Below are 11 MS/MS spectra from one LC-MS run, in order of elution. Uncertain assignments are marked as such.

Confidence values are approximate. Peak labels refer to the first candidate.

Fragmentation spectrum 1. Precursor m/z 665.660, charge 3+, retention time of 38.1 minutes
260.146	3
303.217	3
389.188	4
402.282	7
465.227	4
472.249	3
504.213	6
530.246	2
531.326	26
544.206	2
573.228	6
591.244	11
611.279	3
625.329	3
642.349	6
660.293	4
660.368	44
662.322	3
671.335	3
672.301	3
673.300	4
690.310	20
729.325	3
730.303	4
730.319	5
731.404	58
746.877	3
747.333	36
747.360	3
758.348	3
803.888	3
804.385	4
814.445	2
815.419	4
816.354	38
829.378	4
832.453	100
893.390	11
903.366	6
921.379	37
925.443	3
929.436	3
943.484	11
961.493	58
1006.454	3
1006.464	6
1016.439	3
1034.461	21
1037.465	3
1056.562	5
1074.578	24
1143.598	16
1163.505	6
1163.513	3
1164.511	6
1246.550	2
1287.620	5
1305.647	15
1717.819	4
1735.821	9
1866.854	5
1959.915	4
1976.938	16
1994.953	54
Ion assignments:
b(2) 260.146
y(2) 303.217
b(3) 389.188
y(3) 402.282
y(8)-H2O++ 472.249
b(4) 504.213
y(4) 531.326
b(5)-H2O 573.228
b(5) 591.244
y(5)-H2O 642.349
y(5) 660.368
a(6) 662.322
b(6)-H2O 672.301
b(6) 690.310
b(7)-H2O 729.325
b(7)-NH3 730.303
y(6) 731.404
b(7) 747.333
y(14)++ 803.888
y(14)++ isotope 804.385
y(7)-H2O 814.445
y(7)-NH3 815.419
y(7) 832.453
a(8) 893.390
b(8)-H2O 903.366
b(8) 921.379
y(8)-H2O 943.484
y(8) 961.493
a(9) 1006.464
b(9) 1034.461
y(9)-H2O 1056.562
y(9) 1074.578
b(10) 1163.505
b(10) isotope 1164.511
b(11)-H2O 1246.550
y(11) 1305.647
y(15)-H2O 1717.819
y(15) 1735.821
y(16) 1866.854
p 1994.953
Peptide: KMEDSVGC[Propionamide]LETAEEVKR [99%]

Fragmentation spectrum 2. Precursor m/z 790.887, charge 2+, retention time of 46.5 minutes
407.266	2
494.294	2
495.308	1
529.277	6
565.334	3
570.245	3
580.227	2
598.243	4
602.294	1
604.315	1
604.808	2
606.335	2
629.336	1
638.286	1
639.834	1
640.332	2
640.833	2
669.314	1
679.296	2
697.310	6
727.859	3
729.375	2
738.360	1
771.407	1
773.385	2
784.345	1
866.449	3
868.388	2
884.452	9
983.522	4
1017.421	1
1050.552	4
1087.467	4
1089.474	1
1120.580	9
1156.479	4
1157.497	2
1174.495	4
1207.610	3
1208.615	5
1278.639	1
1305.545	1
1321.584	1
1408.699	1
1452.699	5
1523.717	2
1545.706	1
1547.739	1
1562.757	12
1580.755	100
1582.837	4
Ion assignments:
y(3) 407.266
y(4) 494.294
y(5) 565.334
a(6) 570.245
b(6)-H2O 580.227
b(6) 598.243
y(11)++ 604.315
y(12)++ 639.834
y(12)++ isotope 640.332
y(12)++ 2nd isotope 640.833
a(7) 669.314
b(7)-H2O 679.296
b(7) 697.310
b(8) 784.345
y(8)-H2O 866.449
y(8) 884.452
y(9) 983.522
b(11) 1087.467
y(10) 1120.580
b(12)-H2O 1156.479
b(12) 1174.495
y(11) 1207.610
y(12) 1278.639
b(13) 1321.584
y(13) 1452.699
y(14) 1523.717
p 1580.755
Peptide: GAC[Propionamide]ASHVSTMASFLK [99%]

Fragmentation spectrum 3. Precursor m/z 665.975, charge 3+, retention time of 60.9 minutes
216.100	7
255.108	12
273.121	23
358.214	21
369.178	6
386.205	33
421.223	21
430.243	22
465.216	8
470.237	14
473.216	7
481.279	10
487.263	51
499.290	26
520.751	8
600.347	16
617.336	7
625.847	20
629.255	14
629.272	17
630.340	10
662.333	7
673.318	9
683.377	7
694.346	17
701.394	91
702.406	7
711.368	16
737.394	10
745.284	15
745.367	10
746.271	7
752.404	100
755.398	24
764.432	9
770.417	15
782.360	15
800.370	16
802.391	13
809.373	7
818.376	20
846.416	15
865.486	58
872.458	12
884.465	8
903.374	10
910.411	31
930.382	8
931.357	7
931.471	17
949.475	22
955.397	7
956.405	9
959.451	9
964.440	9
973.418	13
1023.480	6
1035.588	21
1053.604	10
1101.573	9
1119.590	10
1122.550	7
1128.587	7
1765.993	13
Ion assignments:
y(3) 421.223
b(5) 629.272
y(5)-CH4SO 630.340
y(5) 694.346
y(6)-CH4SO 745.367
y(6) 809.373
y(7)-CH4SO 846.416
y(7) 910.411
b(8)-H2O 955.397
b(8)-NH3 956.405
b(8) 973.418
y(8) 1023.480
Peptide: SHFEQWGTLTDC[Propionamide]VVM[Oxidation]R [90%]

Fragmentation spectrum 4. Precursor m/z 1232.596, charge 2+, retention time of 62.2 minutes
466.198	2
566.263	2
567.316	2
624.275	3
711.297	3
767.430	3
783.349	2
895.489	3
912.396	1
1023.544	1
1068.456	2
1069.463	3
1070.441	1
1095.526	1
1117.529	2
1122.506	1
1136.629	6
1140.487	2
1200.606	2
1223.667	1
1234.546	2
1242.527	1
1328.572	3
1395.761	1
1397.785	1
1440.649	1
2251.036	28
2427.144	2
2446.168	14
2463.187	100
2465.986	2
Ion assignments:
y(5) 566.263
b(6) 567.316
b(8) 767.430
y(11) 1068.456
y(22)-NH3++ 1069.463
y(23)-H2O++ 1117.529
y(15) 1440.649
Peptide: VIPAADLSEQISTAGTEASGTGNM[Oxidation]K [60%]

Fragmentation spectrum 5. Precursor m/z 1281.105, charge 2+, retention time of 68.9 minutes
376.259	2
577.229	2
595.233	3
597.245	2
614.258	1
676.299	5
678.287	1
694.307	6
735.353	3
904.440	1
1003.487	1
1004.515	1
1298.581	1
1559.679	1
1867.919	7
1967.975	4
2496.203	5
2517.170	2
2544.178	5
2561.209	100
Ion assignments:
y(3) 376.259
b(5)-H2O 577.229
b(5) 595.233
b(6)-H2O 676.299
b(6) 694.307
y(6) 735.353
b(8) 904.440
y(11) 1298.581
y(16) 1867.919
p 2561.209
Peptide: TYNTDVPLVLM[Oxidation]NSFNTDEDTKK [90%]

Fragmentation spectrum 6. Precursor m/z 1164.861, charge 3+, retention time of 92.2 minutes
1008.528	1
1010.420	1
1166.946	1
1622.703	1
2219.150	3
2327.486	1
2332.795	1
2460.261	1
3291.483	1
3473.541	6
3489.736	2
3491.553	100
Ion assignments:
y(23) 2219.150
y(25) 2460.261
Peptide: EC[Propionamide]EHC[Propionamide]DC[Propionamide]LQGFQLTHSLGGGTGSGMGTLLISK [60%]

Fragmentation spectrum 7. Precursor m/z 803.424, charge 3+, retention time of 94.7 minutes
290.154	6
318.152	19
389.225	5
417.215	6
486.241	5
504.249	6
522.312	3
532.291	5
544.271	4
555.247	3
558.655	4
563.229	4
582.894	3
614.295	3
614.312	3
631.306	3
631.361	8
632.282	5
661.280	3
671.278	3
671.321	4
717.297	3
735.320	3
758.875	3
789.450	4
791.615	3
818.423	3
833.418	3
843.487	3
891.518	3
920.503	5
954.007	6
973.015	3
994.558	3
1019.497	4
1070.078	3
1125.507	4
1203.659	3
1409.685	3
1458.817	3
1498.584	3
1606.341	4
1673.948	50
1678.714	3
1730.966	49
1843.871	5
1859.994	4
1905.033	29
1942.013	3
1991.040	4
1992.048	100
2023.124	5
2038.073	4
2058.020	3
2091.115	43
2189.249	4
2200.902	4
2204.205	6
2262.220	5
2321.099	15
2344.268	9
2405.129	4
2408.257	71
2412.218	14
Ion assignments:
a(3) 290.154
b(3) 318.152
a(4) 389.225
b(4) 417.215
b(5)-H2O 486.241
b(5) 504.249
y(9)++ 522.312
b(6)-CH4SO 614.295
b(7)-CH4SO 671.321
b(7)-H2O 717.297
b(7) 735.320
y(15) 1673.948
y(16) 1730.966
y(17) 1905.033
y(18) 1992.048
y(19) 2091.115
y(20) 2204.205
p 2408.257
Peptide: M[Oxidation]GLVSC[Propionamide]GPPPELPLAQVFGRPR [90%]

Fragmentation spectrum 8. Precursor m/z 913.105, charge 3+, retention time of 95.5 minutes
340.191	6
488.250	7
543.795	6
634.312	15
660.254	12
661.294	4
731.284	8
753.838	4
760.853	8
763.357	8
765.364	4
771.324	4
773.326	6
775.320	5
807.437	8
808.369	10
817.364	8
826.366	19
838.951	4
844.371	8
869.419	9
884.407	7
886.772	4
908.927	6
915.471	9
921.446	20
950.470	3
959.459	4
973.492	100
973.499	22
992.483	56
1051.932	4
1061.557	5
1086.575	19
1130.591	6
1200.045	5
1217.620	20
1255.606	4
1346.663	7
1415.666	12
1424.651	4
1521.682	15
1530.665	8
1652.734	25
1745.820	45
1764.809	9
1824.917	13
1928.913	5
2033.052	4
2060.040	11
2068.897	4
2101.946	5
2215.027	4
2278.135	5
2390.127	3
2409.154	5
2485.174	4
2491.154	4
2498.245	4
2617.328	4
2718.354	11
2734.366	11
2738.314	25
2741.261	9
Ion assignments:
y(8)++ 543.795
y(4) 634.312
b(6) 661.294
b(13)++ 760.853
y(5) 763.357
int(PQC[Propionamide]EMI) 773.326
b(7) 808.369
b(14)-H2O++ 817.364
b(14)++ 826.366
y(14)++ 908.927
b(8) 921.446
y(7) 973.492
b(9) 992.483
y(8) 1086.575
b(11) 1217.620
y(10) 1346.663
y(13) 1745.820
b(15) 1764.809
Peptide: KC[Propionamide]GETAFIAPQC[Propionamide]EMIPIEWVC[Propionamide]R [99%]

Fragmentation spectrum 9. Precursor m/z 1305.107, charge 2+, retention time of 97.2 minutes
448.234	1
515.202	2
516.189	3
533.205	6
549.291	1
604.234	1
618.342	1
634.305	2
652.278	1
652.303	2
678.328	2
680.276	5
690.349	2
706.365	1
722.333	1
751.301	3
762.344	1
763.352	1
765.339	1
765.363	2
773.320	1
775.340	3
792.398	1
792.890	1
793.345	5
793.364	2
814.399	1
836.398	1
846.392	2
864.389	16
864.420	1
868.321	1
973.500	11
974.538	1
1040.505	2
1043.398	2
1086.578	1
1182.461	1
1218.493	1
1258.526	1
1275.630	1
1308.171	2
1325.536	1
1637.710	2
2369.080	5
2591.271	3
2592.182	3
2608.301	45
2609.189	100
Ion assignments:
y(3) 448.234
b(5) 533.205
y(4) 634.305
a(6) 652.278
b(6) 680.276
y(5) 763.352
a(7) 765.363
b(7)-H2O 775.340
b(7) 793.364
a(8) 836.398
b(8)-H2O 846.392
b(8) 864.389
y(13)-H2O++ 864.420
y(7) 973.500
y(8) 1086.578
Peptide: C[Propionamide]GETAFIAPQC[Propionamide]EMIPIEWVC[Propionamide]R [90%]

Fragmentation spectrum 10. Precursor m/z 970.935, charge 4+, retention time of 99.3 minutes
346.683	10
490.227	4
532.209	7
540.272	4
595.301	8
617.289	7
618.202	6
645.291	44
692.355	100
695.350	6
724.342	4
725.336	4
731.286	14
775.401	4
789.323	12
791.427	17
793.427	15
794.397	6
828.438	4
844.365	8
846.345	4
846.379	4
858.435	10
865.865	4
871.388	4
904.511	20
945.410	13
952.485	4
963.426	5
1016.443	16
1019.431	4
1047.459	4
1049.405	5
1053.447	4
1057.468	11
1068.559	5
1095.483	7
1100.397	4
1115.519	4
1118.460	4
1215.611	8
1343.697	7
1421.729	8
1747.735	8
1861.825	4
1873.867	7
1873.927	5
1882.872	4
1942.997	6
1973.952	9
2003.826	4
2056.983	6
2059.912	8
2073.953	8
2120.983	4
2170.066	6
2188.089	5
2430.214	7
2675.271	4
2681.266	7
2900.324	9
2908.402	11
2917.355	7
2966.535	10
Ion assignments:
y(6)++ 346.683
b(4) 532.209
y(5) 595.301
b(5) 645.291
y(6) 692.355
b(6)-H2O 724.342
int(PEWNFD) 789.323
y(7) 791.427
b(7) 871.388
y(8) 904.511
b(8) 1057.468
b(15)-H2O 1747.735
b(16)-NH3 1861.825
Peptide: C[Propionamide]VEELPEWNFDGSSTLQSEGSNSDMYLVPAAMFR [60%]

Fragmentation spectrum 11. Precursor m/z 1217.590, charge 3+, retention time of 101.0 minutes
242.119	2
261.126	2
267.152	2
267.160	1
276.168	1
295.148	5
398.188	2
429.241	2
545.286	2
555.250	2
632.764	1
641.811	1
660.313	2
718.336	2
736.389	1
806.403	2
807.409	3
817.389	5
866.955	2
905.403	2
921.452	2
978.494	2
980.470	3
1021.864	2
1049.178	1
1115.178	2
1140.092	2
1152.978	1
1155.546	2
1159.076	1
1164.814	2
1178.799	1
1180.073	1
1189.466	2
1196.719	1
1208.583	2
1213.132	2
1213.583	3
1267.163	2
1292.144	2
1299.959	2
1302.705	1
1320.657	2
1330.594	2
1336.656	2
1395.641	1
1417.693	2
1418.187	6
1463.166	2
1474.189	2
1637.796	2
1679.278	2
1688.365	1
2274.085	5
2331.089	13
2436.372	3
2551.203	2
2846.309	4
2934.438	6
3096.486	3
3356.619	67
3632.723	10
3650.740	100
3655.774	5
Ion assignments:
a(2) 267.152
b(2) 295.148
b(4) 555.250
b(5) 718.336
y(7) 806.403
b(6) 817.389
y(8) 921.452
b(7) 980.470
y(10) 1155.546
y(23)-H2O++ 1213.583
b(23)++ 1292.144
b(10) 1320.657
y(12) 1417.693
b(26)-NH3++ 1463.166
y(21) 2274.085
y(22) 2331.089
y(28) 3096.486
y(30) 3356.619
p 3650.740
Peptide: FFPYYVYNIIGGLDEEGKGAVYSFDPVGSYQR [90%]

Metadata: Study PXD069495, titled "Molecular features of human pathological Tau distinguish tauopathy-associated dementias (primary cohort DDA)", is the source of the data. Origin (species): Homo sapiens. Conditions of this sample: material: cerebral cortex; clinical group: Alzheimer disease; extract: sarkosyl-insoluble fraction. The digest was prepared with trypsin. Measured on timsTOF Pro.